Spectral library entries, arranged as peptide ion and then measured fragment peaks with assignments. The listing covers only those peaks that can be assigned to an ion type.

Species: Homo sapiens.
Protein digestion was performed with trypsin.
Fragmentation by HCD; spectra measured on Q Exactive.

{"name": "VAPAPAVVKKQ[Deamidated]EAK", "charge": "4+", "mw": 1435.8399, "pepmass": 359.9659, "m_z": [129.102,130.086,141.102,143.118,147.113,169.097,171.112,218.150,240.134,268.164,317.440,317.691,337.186,339.200,366.715,366.888,416.249,422.917,436.253,458.220,465.782,476.237,501.300,501.803,540.821,549.828,585.344,604.328,732.420,831.488,930.548,1001.588], "intensity": [0.739,0.159,1.000,0.845,0.202,0.879,0.501,0.275,0.051,0.236,0.178,0.235,0.156,0.064,0.066,0.336,0.068,0.141,0.043,0.047,0.052,0.064,0.153,0.164,0.107,0.482,0.206,0.203,0.179,0.111,0.053,0.043], "ann": ["y1-H2O","y1-NH3","internal AP-CO","a2","y1","internal AP","b2","y2","internal APA","b3","y12(4+)","y12(4+) iso1","internal APAP","b4","y6(2+)","y10(3+)","y7(2+)","y12(3+)","b5","y4-H2O","y8(2+)","y4","y9(2+)","y9(2+) iso1","y10-H2O(2+)","y10(2+)","y11(2+)","y5","y6","y7","y8","y9"]}
Assignment confidence: high